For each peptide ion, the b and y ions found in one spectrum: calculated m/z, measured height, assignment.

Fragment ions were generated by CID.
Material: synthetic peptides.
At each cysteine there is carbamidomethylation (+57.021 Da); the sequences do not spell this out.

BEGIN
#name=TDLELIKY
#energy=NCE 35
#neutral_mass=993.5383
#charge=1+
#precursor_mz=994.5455
Peak m/z	Int.	label
310.176	103	y2
330.166	80	b3
423.260	188	y3
459.209	227	b4
536.344	282	y4
572.293	1000	b5
665.387	34	y5
685.377	743	b6
778.471	585	y6
813.472	62	b7
893.498	8	y7
END

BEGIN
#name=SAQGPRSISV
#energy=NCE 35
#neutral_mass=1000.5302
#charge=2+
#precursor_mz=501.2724
Peak m/z	Int.	label
159.076	98	b2
205.118	431	y2
281.171	4	y5^2
287.135	65	b3
299.159	10	b6^2
318.202	13	y3
342.675	4	b7^2
344.156	112	b4
358.208	4	y7^2
399.217	65	b8^2
405.234	20	y4
422.238	1000	y8^2
441.209	5	b5
442.733	481	b9^2
457.756	23	y9^2
561.336	8	y5
597.310	46	b6
658.388	244	y6
684.342	55	b7
715.410	637	y7
797.426	871	b8
843.468	99	y8
884.458	116	b9
914.505	1	y9
END

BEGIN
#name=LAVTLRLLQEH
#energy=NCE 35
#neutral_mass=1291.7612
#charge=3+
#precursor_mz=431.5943
Peak m/z	Int.	label
143.063	1	y2^2
156.077	20	y1
185.128	310	b2
207.093	1	y3^2
263.635	2	y4^2
284.197	44	b3
285.119	14	y2
320.177	2	y5^2
384.261	5	b7^2
385.245	19	b4
413.178	19	y3
498.329	3	b5
526.262	12	y4
569.353	7	b10^2
590.346	1000	y10^2
639.346	19	y5
654.430	4	b6
767.514	7	b7
795.447	1	y6
880.598	1	b8
908.531	1	y7
1008.656	1	b9
1009.579	1	y8
END

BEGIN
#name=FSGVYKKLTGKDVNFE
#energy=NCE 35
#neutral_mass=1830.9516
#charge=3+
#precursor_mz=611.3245
Peak m/z	Int.	label
235.108	66	b2
292.129	29	b3
295.129	112	y2
376.185	1	y6^2
391.198	30	b4
405.729	8	b7^2
409.172	10	y3
455.219	4	y8^2
462.271	56	b8^2
508.240	38	y4
511.761	16	y9^2
512.795	32	b9^2
541.306	26	b10^2
554.261	27	b5
575.809	22	y10^2
605.353	5	b11^2
623.267	5	y5
639.856	34	y11^2
662.867	83	b12^2
682.356	16	b6
712.401	199	b13^2
721.388	123	y12^2
751.362	13	y6
769.422	333	b14^2
770.922	56	y13^2
799.433	605	y14^2
808.384	72	y7
810.451	60	b7
842.949	1000	y15^2
842.956	1000	b15^2
909.431	98	y8
923.535	18	b8
1022.515	24	y9
1024.583	12	b9
1081.604	3	b10
1150.610	9	y10
1209.699	2	b11
1278.705	3	y11
1324.726	1	b12
1423.794	1	b13
1441.769	1	y12
END

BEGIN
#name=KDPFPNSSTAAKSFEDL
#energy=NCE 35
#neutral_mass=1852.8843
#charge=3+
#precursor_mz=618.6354
Peak m/z	Int.	label
244.129	16	b2
247.129	56	y2
293.155	2	b5^2
341.182	26	b3
350.177	2	b6^2
376.171	26	y3
393.693	17	b7^2
405.206	6	y7^2
437.209	34	b8^2
440.724	31	y8^2
487.733	46	b9^2
488.250	129	b4
491.248	37	y9^2
523.240	234	y4
523.251	234	b10^2
578.280	44	y11^2
585.303	61	b5
610.272	212	y5
635.302	26	y12^2
666.333	130	b13^2
683.828	36	y13^2
699.346	19	b6
738.367	95	y6
739.867	124	b14^2
757.362	42	y14^2
786.378	12	b7
804.389	580	b15^2
809.404	151	y7
861.902	1000	b16^2
873.410	31	b8
880.441	59	y8
974.458	23	b9
981.489	26	y9
1045.495	6	b10
1068.521	8	y10
1116.532	36	b11
1366.649	4	y13
END

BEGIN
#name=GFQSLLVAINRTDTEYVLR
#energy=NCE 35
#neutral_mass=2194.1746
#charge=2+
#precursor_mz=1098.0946
Peak m/z	Int.	label
333.156	4	b3
387.271	18	y3
420.188	11	b4
533.272	30	b5
550.335	228	y4
576.804	5	y9^2
600.348	11	b11^2
633.826	8	y10^2
646.356	30	b6
650.872	4	b12^2
679.377	24	y5
690.367	9	y11^2
708.386	7	b13^2
725.886	20	y12^2
745.424	19	b7
775.420	19	y13^2
780.425	834	y6
816.461	37	b8
823.431	14	b15^2
831.962	16	y14^2
888.504	35	y15^2
895.452	55	y7
904.963	9	b16^2
929.545	20	b9
932.020	23	y16^2
954.497	11	b17^2
996.050	6	y17^2
996.500	135	y8
1011.039	6	b18^2
1043.588	19	b10
1069.584	27	y18^2
1152.601	16	y9
1199.690	40	b11
1266.644	21	y10
1300.737	21	b12
1379.728	17	y11
1415.764	1000	b13
1450.765	20	y12
1516.812	32	b14
1549.833	13	y13
1645.854	247	b15
1662.917	5	y14
1776.001	2	y15
1808.918	31	b16
1863.033	2	y16
1907.986	43	b17
1991.092	1	y17
END

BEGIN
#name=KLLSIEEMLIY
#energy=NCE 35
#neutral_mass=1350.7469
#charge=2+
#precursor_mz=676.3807
Peak m/z	Int.	label
242.186	14	b2
278.197	3	b5^2
295.165	195	y2
355.270	52	b3
407.239	9	b7^2
408.249	26	y3
442.302	35	b4
472.760	58	b8^2
529.302	464	b9^2
539.290	37	y4
555.386	175	b5
585.844	579	b10^2
668.332	11	y5
684.429	46	b6
797.375	128	y6
813.472	73	b7
910.459	24	y7
944.512	162	b8
997.491	34	y8
1057.596	1000	b9
1110.575	17	y9
1170.680	334	b10
1223.659	8	y10
END

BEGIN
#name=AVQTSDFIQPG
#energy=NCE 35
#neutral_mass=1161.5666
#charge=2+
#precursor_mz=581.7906
Peak m/z	Int.	label
171.113	5	b2
173.092	202	y2
299.171	34	b3
301.151	139	y3
400.219	29	b4
414.235	37	y4
487.251	91	b5
561.303	193	y5
602.278	121	b6
676.330	75	y6
749.346	73	b7
763.362	36	y7
862.430	316	b8
864.410	75	y8
990.489	1000	b9
992.468	55	y9
1087.542	1	b10
END

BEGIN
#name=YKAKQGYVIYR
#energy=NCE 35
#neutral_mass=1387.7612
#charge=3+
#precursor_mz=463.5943
Peak m/z	Int.	label
146.586	2	b2^2
169.595	3	y2^2
175.119	51	y1
182.105	13	b3^2
226.137	35	y3^2
246.152	7	b4^2
275.671	133	y4^2
292.166	322	b2
310.182	70	b5^2
338.182	384	y2
338.692	384	b6^2
357.203	22	y5^2
363.203	62	b3
385.713	22	y6^2
451.266	1000	y3
491.298	80	b4
513.790	302	y8^2
526.300	75	b9^2
607.832	17	b10^2
613.356	823	y10^2
619.356	102	b5
676.378	72	b6
713.398	93	y5
770.420	254	y6
839.441	79	b7
898.478	279	y7
938.509	34	b8
1026.573	5	y8
1051.594	2	b9
1097.610	3	y9
END

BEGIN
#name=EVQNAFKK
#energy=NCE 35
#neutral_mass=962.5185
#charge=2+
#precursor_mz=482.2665
Peak m/z	Int.	label
147.113	324	y1
229.118	155	b2
247.160	19	y4^2
275.208	215	y2
304.182	142	y5^2
357.177	152	b3
368.211	458	y6^2
409.214	191	b7^2
417.745	1000	y7^2
422.276	442	y3
471.220	681	b4
493.313	257	y4
542.257	164	b5
607.356	725	y5
689.325	173	b6
735.415	919	y6
817.420	562	b7
834.483	204	y7
END

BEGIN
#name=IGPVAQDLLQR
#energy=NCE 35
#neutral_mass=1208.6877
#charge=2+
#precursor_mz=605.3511
Peak m/z	Int.	label
171.113	1	b2
175.119	7	y1
268.166	13	b3
303.178	41	y2
367.234	28	b4
386.719	1	y6^2
416.262	67	y3
422.238	2	y7^2
438.271	59	b5
471.772	2	y8^2
520.298	1000	y9^2
529.346	66	y4
548.809	287	y10^2
566.330	33	b6
644.373	97	y5
681.357	36	b7
772.431	224	y6
794.441	32	b8
843.468	281	y7
907.525	33	b9
942.537	30	y8
1035.583	31	b10
1039.589	19	y9
1096.611	16	y10
END

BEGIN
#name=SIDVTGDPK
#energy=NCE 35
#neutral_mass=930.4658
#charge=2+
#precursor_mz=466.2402
Peak m/z	Int.	label
147.113	30	y1
201.123	231	b2
244.166	378	y2
259.134	7	y5^2
308.669	5	y6^2
316.150	243	b3
359.193	91	y3
366.182	160	y7^2
415.219	286	b4
416.214	310	y4
422.724	23	y8^2
516.266	135	b5
517.262	545	y5
573.288	53	b6
616.330	196	y6
688.315	453	b7
731.357	1000	y7
785.368	52	b8
844.441	2	y8
END

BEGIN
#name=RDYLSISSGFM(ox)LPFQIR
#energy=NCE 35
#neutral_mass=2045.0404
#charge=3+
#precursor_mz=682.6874
Peak m/z	Int.	label
218.103	2	b3^2
272.135	6	b2
282.169	2	y4^2
288.203	72	y2
318.161	2	b5^2
330.695	190	y5^2
374.703	6	b6^2
387.237	61	y6^2
416.262	59	y3
418.219	21	b7^2
435.199	12	b3
460.755	76	y7^2
461.735	13	b8^2
490.246	20	b9^2
534.289	117	y8^2
548.283	79	b4
563.330	150	y4
563.780	117	b10^2
606.316	144	y10^2
635.315	53	b5
637.298	320	b11^2
649.832	109	y11^2
660.383	1000	y5
693.840	118	b12^2
706.374	27	y12^2
742.366	11	b13^2
748.399	221	b6
773.467	266	y6
806.432	9	y14^2
815.900	24	b14^2
835.431	78	b7
879.930	206	b15^2
920.502	174	y7
922.463	118	b8
936.472	401	b16^2
945.477	8	y16^2
979.484	101	b9
1067.571	36	y8
1124.592	27	y9
1126.553	50	b10
1211.624	13	y10
1273.588	48	b11
1298.656	9	y11
1386.672	57	b12
END

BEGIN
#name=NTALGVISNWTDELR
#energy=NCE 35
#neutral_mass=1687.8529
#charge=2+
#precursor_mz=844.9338
Peak m/z	Int.	label
287.135	97	b3
288.203	79	y2
400.219	63	b4
417.246	65	y3
457.241	22	b5
467.225	20	y7^2
510.741	18	y8^2
532.273	247	y4
556.309	233	b6
567.283	9	y9^2
616.817	15	y10^2
633.320	248	y5
645.328	6	y11^2
669.393	262	b7
701.870	55	y12^2
737.388	70	y13^2
756.425	184	b8
787.912	48	y14^2
819.400	276	y6
870.468	52	b9
933.442	398	y7
1020.474	1000	y8
1056.547	161	b10
1133.559	853	y9
1157.595	157	b11
1232.627	146	y10
1272.622	100	b12
1289.648	435	y11
1401.664	91	b13
1402.733	171	y12
1473.770	10	y13
1514.749	135	b14
END